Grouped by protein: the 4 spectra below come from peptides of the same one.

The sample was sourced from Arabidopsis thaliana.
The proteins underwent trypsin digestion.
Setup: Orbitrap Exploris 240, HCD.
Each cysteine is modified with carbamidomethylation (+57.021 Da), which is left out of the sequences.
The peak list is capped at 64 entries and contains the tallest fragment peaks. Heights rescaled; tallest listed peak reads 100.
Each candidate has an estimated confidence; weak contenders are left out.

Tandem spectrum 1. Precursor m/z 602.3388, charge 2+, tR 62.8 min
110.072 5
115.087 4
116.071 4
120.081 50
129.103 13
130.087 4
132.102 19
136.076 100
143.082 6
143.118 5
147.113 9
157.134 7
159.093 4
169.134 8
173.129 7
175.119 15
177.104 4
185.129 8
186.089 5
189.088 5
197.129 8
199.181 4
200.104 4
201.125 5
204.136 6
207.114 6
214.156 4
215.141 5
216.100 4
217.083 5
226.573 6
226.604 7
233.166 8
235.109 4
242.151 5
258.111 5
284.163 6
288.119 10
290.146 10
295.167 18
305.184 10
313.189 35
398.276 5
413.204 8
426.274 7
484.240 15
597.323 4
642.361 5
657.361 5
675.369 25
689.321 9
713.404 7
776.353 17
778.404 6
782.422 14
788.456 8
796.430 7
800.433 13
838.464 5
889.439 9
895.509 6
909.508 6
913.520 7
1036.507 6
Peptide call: IAQIPVSEAYL
Chance of being right: 99%
Matched peaks:
132.102,y(1)
295.167,y(2)
778.404,y(7)
185.129,b(2)
313.189,b(3)
426.274,b(4)
838.464,b(8)
909.508,b(9)
157.134,a(2)
398.276,a(4)
284.163,int PVS
288.119,int SEA
413.204,int PVSE
484.240,int PVSEA
136.076,Y immonium

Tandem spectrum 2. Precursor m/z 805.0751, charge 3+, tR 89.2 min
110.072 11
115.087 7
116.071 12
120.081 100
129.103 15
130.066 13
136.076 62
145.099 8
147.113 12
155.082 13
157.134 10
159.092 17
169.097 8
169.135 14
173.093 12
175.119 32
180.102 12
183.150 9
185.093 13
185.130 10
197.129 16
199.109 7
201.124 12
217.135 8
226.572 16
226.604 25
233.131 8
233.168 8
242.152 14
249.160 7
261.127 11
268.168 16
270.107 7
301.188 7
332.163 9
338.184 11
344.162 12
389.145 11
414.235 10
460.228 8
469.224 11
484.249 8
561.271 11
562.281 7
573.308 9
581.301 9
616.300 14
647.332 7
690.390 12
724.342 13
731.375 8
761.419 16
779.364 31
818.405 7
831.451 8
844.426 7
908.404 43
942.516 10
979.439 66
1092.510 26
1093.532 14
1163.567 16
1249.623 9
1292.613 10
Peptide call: ATLQYLAPYTGAALAEYFMYR
Chance of being right: 99%
Matched peaks:
175.119,y(1)
338.184,y(2)
469.224,y(3)
616.300,y(4)
779.364,y(5)
908.404,y(6)
979.439,y(7)
1092.510,y(8)
1163.567,y(9)
173.093,b(2)
414.235,b(4)
690.390,b(6)
761.419,b(7)
226.604,y(3)-NH3 2+
155.082,b(2)-H2O
268.168,b(3)-H2O
145.099,a(2)
157.134,int LA-CO
169.097,int AP
185.130,int LA
233.131,int PY-CO
242.152,int LQ
261.127,int PY
332.163,int APY
561.271,int PYTGAA
120.081,F immonium
136.076,Y immonium

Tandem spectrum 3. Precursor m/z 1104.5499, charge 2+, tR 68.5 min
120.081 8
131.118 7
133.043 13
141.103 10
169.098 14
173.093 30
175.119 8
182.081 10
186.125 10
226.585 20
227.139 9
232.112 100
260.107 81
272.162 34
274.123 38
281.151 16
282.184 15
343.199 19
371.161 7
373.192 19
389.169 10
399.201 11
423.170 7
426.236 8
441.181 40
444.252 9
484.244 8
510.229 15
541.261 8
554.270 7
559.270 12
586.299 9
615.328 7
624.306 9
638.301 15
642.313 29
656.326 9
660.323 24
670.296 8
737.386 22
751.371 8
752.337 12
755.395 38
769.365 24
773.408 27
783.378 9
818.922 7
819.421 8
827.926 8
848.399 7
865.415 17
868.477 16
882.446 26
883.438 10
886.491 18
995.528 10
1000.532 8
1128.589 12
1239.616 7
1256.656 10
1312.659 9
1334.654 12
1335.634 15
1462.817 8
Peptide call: TAVATDTILNQQGQNVICVY
Chance of being right: 99%
Matched peaks:
182.081,y(1)
281.151,y(2)
441.181,y(3)
554.270,y(4)
173.093,b(2)
272.162,b(3)
343.199,b(4)
444.252,b(5)
559.270,b(6)
660.323,b(7)
773.408,b(8)
886.491,b(9)
1000.532,b(10)
1128.589,b(11)
1256.656,b(12)
423.170,y(3)-H2O
426.236,b(5)-H2O
541.261,b(6)-H2O
642.313,b(7)-H2O
755.395,b(8)-H2O
868.477,b(9)-H2O
1239.616,b(12)-NH3
373.192,int VIC
389.169,int ATDT
399.201,int GQNV
133.043,C(cam) immonium

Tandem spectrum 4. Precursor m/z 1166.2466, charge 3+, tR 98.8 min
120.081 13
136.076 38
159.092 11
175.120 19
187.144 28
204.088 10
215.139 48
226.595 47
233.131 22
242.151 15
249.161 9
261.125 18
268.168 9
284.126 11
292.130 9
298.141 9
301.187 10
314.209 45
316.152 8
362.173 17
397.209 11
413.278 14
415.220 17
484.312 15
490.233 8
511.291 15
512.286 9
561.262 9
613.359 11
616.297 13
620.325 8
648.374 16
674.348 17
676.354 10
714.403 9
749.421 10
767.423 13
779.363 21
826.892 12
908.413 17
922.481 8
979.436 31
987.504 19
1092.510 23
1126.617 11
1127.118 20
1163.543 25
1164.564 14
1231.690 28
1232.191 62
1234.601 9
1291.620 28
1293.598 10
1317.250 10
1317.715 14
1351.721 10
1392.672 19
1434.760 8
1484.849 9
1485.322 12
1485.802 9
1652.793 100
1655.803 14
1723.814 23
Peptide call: TIVVAETADSPATLQYLAPYTGAALAEYFMYR
Chance of being right: 99%
Matched peaks:
175.120,y(1)
616.297,y(4)
779.363,y(5)
908.413,y(6)
979.436,y(7)
1092.510,y(8)
1163.543,y(9)
1234.601,y(10)
1291.620,y(11)
1392.672,y(12)
1652.793,y(14)
826.892,y(14) 2+
1723.814,y(15)
215.139,b(2)
314.209,b(3)
413.278,b(4)
484.312,b(5)
613.359,b(6)
714.403,b(7)
987.504,b(10)
767.423,b(8)-H2O
1351.721,b(14)-H2O
187.144,a(2)
233.131,int PY-CO
242.151,int LQ
261.125,int PY
292.130,int QY
362.173,int PYT
490.233,int PYTGA
511.291,int PATLQ
120.081,F immonium
136.076,Y immonium

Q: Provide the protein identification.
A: ATP synthase subunit alpha, chloroplastic (atpA, P56757).

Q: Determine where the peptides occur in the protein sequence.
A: IAQIPVSEAYL (95-105), TAVATDTILNQQGQNVICVY (177-196), TIVVAETADSPATLQYLAPYTGAALAEYFMYR (222-253), ATLQYLAPYTGAALAEYFMYR (233-253).

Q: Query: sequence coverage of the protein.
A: Covered: 63 of 507 residues = 12%.